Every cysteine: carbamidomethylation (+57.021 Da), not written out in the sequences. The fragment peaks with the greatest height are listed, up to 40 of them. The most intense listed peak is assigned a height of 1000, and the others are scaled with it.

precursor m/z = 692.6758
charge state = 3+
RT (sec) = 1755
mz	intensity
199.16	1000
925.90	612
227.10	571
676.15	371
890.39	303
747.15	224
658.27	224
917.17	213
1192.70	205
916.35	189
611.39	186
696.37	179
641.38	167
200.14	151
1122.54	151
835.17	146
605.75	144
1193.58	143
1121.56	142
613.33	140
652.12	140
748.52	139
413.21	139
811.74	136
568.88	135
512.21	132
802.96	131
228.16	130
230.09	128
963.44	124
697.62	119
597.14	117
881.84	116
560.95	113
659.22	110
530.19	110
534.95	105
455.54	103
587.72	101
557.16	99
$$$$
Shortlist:
1. LLAGTQTAQAGTSQGYDHTR (90%)
Modified residues: none | Calculated mass: 2075.0032 Da | Explained intensity: 49% | Backbone bonds with an ion: 9 of 19
Peaks accounted for:
- y3, 413.21
- y6, 748.52
- y8, 963.44
- y10, 1121.56
- y11, 1192.70
- y11^2+, 597.14
- y13^2+, 696.37
- y14^2+, 747.15
- y17^2+, 890.39
- y18^2+, 925.90
- b2, 227.10
- a2, 199.16
- y11 M+1, 1193.58

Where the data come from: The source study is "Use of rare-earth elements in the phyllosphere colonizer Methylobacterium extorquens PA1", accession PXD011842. Sample species: Methylorubrum extorquens PA1. The sample was digested using trypsin. Fragmentation was carried out by HCD, with Orbitrap Fusion as the instrument. Fragments were measured at unit resolution, so match them within 0.5 m/z.